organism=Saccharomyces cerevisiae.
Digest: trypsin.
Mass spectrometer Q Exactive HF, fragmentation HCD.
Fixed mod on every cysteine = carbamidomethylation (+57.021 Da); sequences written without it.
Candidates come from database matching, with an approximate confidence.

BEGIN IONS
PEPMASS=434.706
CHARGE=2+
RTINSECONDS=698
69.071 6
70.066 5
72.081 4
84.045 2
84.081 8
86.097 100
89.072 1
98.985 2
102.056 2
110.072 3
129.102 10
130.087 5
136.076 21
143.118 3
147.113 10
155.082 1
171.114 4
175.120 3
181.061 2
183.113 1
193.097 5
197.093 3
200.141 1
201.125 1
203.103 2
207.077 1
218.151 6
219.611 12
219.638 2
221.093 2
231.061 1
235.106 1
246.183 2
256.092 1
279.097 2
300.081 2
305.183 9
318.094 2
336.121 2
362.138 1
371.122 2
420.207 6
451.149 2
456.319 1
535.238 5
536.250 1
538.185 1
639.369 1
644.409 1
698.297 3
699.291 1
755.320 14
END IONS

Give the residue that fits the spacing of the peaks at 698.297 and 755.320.
Gap of 57.023 observed, consistent with residue mass 57.021 for glycine (G).

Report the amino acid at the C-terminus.
Residue: lysine (K).

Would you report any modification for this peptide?
No.

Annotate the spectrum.
147.113 is y1; 218.151 is y2; 305.183 is y3; 420.207 is y4; 535.238 is y5; 698.297 is y6; 755.320 is y7; 171.114 is b2; 129.102 is y1-18; 130.087 is y1-17; 200.141 is y2-18; 201.125 is y2-17; 143.118 is a2; 193.097 is internal GY-28; 221.093 is internal GY; 231.061 is internal DD; 279.097 is internal YD; 300.081 is internal DDS-18; 318.094 is internal DDS; 336.121 is internal GYD; 451.149 is internal GYDD; 84.081 is imm(K-17); 86.097 is imm(L/I); 136.076 is imm(Y)

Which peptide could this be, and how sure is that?
1. IGYDDSAK 99%

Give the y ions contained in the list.
y1, y2, y3, y4, y5, y6 and y7.